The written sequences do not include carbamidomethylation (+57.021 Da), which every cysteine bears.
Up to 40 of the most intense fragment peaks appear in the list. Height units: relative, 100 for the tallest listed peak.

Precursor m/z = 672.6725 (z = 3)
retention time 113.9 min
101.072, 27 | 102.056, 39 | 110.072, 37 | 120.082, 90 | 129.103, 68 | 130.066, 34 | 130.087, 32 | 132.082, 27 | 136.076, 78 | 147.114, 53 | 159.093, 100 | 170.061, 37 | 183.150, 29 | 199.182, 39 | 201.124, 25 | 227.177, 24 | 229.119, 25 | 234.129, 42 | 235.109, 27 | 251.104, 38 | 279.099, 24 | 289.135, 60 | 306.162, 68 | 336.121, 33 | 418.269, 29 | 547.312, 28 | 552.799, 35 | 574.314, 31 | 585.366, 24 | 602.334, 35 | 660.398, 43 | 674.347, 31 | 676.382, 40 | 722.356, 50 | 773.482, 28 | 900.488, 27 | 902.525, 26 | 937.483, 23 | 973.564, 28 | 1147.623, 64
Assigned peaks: 147.114 (y1); 722.356 (y5); 937.483 (y7); 1147.623 (y9); 574.314 (y9^2); 129.103 (y1-H2O); 130.087 (y1-NH3); 306.162 (a2); 102.056 (immonium E); 120.082 (immonium F); 136.076 (immonium Y); 159.093 (immonium W)
Peptide: WFYASDVPISKPEWYK (90%)
PTMs: none
Precursor mass error: +6.3 ppm
Intensity explained: 44%
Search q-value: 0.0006
Protein match: Carboxylic ester hydrolase (CAALFM_C203140CA, A0A1D8PGT1)
Precursor neutral mass: 2014.996 Da
Order not fixed by the main ion series: W1-V7, P8-I9, S10-K11, P12-Y15

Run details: The sample originates from Candida albicans. Experimental condition: material: isolated mitochondria; extract: FASP trypsin digest. Proteolytic enzyme: trypsin. The fragmentation method was HCD, and the measurements were made on LTQ Orbitrap Elite.